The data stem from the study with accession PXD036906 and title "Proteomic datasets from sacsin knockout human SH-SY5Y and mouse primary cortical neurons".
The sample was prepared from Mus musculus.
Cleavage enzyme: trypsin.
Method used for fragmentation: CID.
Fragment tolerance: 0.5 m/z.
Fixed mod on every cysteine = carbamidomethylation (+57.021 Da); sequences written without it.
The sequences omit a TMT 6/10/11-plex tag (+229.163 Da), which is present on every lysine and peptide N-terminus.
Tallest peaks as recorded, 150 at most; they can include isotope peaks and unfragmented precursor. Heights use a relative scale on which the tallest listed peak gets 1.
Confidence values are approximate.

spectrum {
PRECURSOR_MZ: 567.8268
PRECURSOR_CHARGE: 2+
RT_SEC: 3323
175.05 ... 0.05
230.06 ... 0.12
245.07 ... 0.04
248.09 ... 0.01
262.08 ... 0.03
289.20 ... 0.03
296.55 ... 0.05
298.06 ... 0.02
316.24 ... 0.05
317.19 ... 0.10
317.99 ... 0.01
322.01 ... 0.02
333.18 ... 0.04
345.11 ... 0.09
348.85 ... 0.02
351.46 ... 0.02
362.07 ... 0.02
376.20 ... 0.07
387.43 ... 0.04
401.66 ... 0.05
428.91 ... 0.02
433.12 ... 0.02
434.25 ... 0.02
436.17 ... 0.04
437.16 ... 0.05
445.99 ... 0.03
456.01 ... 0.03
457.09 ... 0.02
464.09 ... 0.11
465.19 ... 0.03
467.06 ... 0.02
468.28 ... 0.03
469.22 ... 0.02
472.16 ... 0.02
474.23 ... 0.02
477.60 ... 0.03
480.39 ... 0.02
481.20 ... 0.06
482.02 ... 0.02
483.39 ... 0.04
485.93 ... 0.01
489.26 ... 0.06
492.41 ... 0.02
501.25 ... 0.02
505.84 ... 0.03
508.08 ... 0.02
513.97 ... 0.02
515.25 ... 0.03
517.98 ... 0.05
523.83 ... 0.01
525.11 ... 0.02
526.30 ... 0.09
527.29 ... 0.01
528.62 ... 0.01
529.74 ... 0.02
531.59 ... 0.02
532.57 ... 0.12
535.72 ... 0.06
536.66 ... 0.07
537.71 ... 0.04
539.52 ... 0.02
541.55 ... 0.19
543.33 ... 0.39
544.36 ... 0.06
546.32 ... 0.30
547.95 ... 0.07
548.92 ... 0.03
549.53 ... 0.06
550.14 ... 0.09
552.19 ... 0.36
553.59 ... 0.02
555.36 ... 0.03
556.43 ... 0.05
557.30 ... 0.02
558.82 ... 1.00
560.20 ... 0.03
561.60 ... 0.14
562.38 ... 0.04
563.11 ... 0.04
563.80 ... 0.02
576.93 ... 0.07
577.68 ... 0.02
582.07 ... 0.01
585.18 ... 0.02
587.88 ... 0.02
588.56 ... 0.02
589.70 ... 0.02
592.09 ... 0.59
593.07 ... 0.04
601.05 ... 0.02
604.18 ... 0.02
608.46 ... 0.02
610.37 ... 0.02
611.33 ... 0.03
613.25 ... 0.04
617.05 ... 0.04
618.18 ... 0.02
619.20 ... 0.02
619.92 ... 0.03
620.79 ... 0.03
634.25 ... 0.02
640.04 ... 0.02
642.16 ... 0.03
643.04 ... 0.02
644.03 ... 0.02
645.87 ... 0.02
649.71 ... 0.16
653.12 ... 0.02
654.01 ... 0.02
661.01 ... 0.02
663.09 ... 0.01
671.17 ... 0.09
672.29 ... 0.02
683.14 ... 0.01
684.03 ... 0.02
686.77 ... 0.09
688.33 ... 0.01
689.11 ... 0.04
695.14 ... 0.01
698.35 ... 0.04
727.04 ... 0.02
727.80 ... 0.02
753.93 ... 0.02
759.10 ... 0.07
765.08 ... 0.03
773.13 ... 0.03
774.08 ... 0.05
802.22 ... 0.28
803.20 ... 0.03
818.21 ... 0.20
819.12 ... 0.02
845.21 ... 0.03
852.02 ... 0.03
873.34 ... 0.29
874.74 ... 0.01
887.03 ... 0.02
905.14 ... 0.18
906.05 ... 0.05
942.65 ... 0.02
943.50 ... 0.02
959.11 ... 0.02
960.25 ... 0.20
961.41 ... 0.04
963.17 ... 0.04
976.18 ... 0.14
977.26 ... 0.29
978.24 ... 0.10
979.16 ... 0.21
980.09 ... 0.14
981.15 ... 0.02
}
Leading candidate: SFQPLASR (secure, 99%)
Modifications: only the fixed ones
Monoisotopic mass: 1133.6396 Da
Intensity explained: 38%
Bonds covered: 7 of 7
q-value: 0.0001
Protein match: Clasp2 protein (Clasp2, B9EJA4)
Position in protein: 551-558
Stretches of unproven order: none
What each peak is:
y1	175.05
y2	262.08
y5	543.33
y6	671.17
y7	818.21
b1	317.19
b2	464.09
b3	592.09
b4	689.11
b5	802.22
b6	873.34
b7	960.25
y5-H2O	525.11
a2	436.17
precursor-H2O^2+	558.82
b2 isotope	465.19
y5 isotope	544.36
b3 isotope	593.07
b5 isotope	803.20
y7 isotope	819.12
b7 isotope	961.41